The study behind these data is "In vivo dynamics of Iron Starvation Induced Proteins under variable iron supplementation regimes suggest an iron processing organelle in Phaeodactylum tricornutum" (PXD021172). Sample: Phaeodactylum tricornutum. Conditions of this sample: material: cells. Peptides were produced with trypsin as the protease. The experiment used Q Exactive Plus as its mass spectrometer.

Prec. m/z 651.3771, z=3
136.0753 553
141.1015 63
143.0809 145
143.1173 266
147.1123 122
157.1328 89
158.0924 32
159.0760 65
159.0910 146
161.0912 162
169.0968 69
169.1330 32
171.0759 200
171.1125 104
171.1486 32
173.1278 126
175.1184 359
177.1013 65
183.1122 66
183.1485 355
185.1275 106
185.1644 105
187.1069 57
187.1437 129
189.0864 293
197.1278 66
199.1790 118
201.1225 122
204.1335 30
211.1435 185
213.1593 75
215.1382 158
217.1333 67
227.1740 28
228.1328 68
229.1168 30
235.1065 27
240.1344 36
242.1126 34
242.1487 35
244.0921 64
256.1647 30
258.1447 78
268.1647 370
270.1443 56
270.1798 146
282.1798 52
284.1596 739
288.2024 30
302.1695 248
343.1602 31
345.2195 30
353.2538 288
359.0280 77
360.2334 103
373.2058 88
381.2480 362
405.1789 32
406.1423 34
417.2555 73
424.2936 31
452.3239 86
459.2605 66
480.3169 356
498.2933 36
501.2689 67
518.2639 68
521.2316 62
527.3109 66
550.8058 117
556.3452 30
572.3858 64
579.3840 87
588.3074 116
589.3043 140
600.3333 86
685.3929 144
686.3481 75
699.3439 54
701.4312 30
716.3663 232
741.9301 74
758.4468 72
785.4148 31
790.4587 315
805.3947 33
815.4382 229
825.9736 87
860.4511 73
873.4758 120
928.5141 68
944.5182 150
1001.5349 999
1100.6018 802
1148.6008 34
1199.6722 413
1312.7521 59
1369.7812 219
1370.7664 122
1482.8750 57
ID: STLAPLGLVVGADE(+57.02)LVGKR
Estimated confidence: 0.50
Could also be: STLAPLGLVVGAD(+57.02)ELVGKR (0.15); something unlisted (0.35)
Localization is not certain.
Precursor neutral mass: 1951.109 Da
Peaks accounted for (best match): y1 175.1184, y3 360.2334, y5 572.3858, y6 758.4468, y7 873.4758, y8 944.5182, y9 1001.5349, y9(2+) 501.2689, y10 1100.6018, y10(2+) 550.8058, y11 1199.6722, y11(2+) 600.3333, y12 1312.7521, y13 1369.7812, y13(2+) 685.3929, y14 1482.8750, y14(2+) 741.9301, y15(2+) 790.4587, y16(2+) 825.9736, b2 189.0864, b3 302.1695, b4 373.2058, y1-NH3 158.0924, b2-H2O 171.0759, b3-H2O 284.1596, a2 161.0912, int. AP-CO 141.1015, int. LG-CO 143.1173, int. LA-CO 157.1328, int. AP 169.0968, int. LG 171.1125, int. PL-CO 183.1485, int. LA 185.1275, int. LV-CO 185.1644, int. TL-CO 187.1437, int. TL-H2O 197.1278, int. PL 211.1435, int. LV 213.1593, int. TL 215.1382, int. VGA 228.1328, int. GAD 244.0921, int. VVG 256.1647, int. PLG 268.1647, int. GLV 270.1798, int. LAP 282.1798, int. VGAD 343.1602, int. PLGL 381.2480, int. PLGLV 480.3169, int. PLGLVV 579.3840